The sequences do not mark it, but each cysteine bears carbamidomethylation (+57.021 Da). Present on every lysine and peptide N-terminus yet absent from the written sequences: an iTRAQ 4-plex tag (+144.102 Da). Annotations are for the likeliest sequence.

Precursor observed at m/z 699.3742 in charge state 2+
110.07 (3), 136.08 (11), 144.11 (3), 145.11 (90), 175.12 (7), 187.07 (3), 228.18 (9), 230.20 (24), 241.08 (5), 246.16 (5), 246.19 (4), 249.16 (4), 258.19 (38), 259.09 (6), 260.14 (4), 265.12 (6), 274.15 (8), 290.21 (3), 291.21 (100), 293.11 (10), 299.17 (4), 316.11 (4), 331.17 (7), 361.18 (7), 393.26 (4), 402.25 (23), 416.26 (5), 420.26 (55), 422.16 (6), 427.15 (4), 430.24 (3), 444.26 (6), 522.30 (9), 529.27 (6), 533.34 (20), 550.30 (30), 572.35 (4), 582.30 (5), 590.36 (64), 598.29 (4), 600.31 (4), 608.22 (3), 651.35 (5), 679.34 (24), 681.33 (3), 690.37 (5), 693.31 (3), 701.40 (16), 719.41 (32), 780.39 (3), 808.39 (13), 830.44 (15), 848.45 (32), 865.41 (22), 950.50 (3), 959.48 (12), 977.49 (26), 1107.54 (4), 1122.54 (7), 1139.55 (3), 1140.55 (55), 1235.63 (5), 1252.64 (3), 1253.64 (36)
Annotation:
y1 +K	291.21
y2 +E	420.26
y3 +L	533.34
y4 +G	590.36
y5 +E	719.41
y6 +E	848.45
y7 +E	977.49
y8 +Y	1140.55
b1 +I	258.19
b3 +YE	550.30
b4 +E	679.34
b5 +E	808.39
b6 +G	865.41
b8 +LE	1107.54
y2-H2O	402.25
y4-H2O	572.35
y5-H2O	701.40
y6-H2O	830.44
y7-H2O	959.48
y8-H2O	1122.54
a1	230.20
a2	393.26
a3	522.30
a4	651.35
a5	780.39
precursor-H2O^2	690.37
internal EG	187.07
internal EE-H2O	241.08
internal EE	259.09
internal YE-CO	265.12
internal YE	293.11
internal EEG	316.11
internal YEE	422.16
Imm-Y	136.08
cleaved tag	145.11
Putative peptide: IYEEEGLEK
Certainty: 99%
Alternative assignments: none in contention
Calculated monoisotopic mass: 1396.7329 Da; Matched intensity: 83%; Bonds covered: 8 of 8; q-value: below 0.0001; Protein's organism: Mus musculus; Neutral mass: 1396.734 Da; Residues the ladder does not order: none

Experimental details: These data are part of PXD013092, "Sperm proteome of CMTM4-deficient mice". Species: Mus musculus. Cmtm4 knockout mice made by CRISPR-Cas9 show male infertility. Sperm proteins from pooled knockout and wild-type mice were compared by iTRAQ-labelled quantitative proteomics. The sample: material: sperm; itraq mix: Cmtm4 knockout and wild type. The proteins had been digested by trypsin. Run on Q Exactive.